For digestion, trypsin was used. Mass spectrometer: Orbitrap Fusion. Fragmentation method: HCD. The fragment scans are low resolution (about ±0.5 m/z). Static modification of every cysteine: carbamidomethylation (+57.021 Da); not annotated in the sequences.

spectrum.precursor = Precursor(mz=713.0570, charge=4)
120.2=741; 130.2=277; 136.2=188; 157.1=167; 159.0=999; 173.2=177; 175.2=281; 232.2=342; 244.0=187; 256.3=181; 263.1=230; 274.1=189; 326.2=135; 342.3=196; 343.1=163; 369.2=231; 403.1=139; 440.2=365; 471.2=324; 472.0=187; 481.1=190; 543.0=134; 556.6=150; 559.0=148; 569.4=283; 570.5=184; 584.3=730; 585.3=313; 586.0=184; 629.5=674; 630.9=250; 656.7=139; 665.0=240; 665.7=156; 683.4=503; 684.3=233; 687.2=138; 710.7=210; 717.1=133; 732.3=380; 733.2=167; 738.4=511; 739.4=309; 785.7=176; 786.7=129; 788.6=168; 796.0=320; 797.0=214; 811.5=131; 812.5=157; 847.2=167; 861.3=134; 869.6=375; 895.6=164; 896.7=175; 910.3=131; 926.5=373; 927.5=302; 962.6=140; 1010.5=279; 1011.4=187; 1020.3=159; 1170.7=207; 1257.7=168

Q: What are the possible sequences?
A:
1. HGFEIVQDWFDFASCDYYEAHGR, probability 99%

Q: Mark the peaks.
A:
175.2 y1
232.2 y2
369.2 y3
440.2 y4
569.4 y5
732.3 y6
895.6 y7
1010.5 y8
586.0 y9²⁺
1257.7 y10
629.5 y10²⁺
665.0 y11²⁺
738.4 y12²⁺
796.0 y13²⁺
869.6 y14²⁺
962.6 y15²⁺
1020.3 y16²⁺
471.2 b4
584.3 b5
683.4 b6
811.5 b7
926.5 b8
342.3 b3 or b6²⁺
120.2 immonium F
136.2 immonium Y
159.0 immonium W
585.3 b5 M+1
684.3 b6 M+1
733.2 y6 M+1
1011.4 y8 M+1

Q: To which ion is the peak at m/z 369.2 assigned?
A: m/z 369.2 is labelled y3, which refers to the last 3 residues (HGR), charge 1+.

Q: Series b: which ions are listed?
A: b4, b5, b6, b7 and b8.